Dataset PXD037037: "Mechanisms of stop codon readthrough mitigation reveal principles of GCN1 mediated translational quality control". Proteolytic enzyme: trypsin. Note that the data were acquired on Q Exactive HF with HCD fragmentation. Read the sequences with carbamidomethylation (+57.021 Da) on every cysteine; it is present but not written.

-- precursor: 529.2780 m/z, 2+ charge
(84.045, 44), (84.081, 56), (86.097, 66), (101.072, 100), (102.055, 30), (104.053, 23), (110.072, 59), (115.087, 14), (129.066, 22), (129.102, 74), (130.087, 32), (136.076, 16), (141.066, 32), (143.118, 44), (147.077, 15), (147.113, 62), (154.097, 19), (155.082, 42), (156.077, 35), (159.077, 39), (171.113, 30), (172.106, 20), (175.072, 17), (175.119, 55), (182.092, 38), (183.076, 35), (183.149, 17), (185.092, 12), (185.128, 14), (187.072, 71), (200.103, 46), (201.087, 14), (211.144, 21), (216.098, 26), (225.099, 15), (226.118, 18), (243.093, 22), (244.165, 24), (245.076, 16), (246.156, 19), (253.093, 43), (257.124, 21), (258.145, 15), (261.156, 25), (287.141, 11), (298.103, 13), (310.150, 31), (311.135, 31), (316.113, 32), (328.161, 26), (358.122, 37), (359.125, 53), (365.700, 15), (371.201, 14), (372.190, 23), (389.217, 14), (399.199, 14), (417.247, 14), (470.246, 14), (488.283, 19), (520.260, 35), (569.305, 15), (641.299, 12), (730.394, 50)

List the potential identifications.
QAQPLMQNK (99%)

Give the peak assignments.
84.045 (imm(Q-NH3)), 84.081 (imm(K-NH3)), 86.097 (imm(L/I)), 101.072 (a1), 104.053 (imm(M)), 129.102 (y1-H2O), 130.087 (y1-NH3), 147.113 (y1), 172.106 (a2), 182.092 (b2-H2O), 183.076 (b2-NH3), 200.103 (b2), 261.156 (y2), 310.150 (b3-H2O), 311.135 (b3-NH3), 328.161 (b3), 365.700 (y6++), 371.201 (y3-H2O), 372.190 (y3-NH3), 389.217 (y3), 470.246 (int. QPLM), 520.260 (y4), 730.394 (y6)

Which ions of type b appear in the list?
b2 and b3.

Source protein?
EGF-like domain-containing protein (gldi-2, Q7JP80, Caenorhabditis elegans), residues 756 to 764.

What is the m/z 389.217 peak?
Peak at m/z 389.217, assigned y3: the last 3 residues (QNK), charge 1+.

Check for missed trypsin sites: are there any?
There are none.